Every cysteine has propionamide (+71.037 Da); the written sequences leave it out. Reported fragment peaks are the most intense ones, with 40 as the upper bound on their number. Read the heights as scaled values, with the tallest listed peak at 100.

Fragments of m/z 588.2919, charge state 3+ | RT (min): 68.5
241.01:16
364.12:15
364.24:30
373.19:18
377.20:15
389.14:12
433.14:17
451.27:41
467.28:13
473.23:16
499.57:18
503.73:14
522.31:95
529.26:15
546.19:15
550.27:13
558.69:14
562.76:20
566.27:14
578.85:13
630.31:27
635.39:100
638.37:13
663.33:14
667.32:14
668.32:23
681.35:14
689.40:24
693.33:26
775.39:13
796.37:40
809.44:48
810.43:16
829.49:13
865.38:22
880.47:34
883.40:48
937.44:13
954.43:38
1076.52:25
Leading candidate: IHLMGDESACIAYIR [near certain, 99%]
PTMs: only the fixed ones | Chemical formula: C76H123N21O23S2 | Monoisotopic mass: 1761.8542 Da | Precursor mass error: -0.2 ppm | Bonds covered: 8 of 14 | Source protein: Calcium/calmodulin-dependent protein kinase type II subunit alpha (CAMK2A, Q9UQM7) | Position in protein: 419-433 | Taxon: Homo sapiens | Termini: one end was not made by the enzyme | Stretches of unproven order: I1-L3, M4-D6, Y13-R15
Interpreted peaks:
241.01:16 [?]
364.12:15 [?]
364.24:30 [b3]
373.19:18 [?]
377.20:15 [?]
389.14:12 [?]
433.14:17 [internal MGDE]
451.27:41 [y3]
467.28:13 [?]
473.23:16 [?]
499.57:18 [?]
503.73:14 [?]
522.31:95 [y4]
529.26:15 [?]
546.19:15 [?]
550.27:13 [?]
558.69:14 [?]
562.76:20 [?]
566.27:14 [?]
578.85:13 [?]
630.31:27 [?]
635.39:100 [y5]
638.37:13 [?]
663.33:14 [?]
667.32:14 [b6]
668.32:23 [?]
681.35:14 [?]
689.40:24 [?]
693.33:26 [?]
775.39:13 [?]
796.37:40 [b7]
809.44:48 [y6]
810.43:16 [?]
829.49:13 [?]
865.38:22 [b8-H2O]
880.47:34 [y7]
883.40:48 [b8]
937.44:13 [?]
954.43:38 [b9]
1076.52:25 [?]

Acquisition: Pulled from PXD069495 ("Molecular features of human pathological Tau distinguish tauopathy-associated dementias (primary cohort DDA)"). This one is from Homo sapiens. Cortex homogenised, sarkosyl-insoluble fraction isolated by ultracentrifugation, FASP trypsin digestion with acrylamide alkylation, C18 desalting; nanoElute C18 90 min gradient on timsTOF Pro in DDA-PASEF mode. Recorded for this sample: material: cerebral cortex; clinical group: chronic traumatic encephalopathy; extract: sarkosyl-insoluble fraction. Proteins were digested with trypsin. Instrument: timsTOF Pro.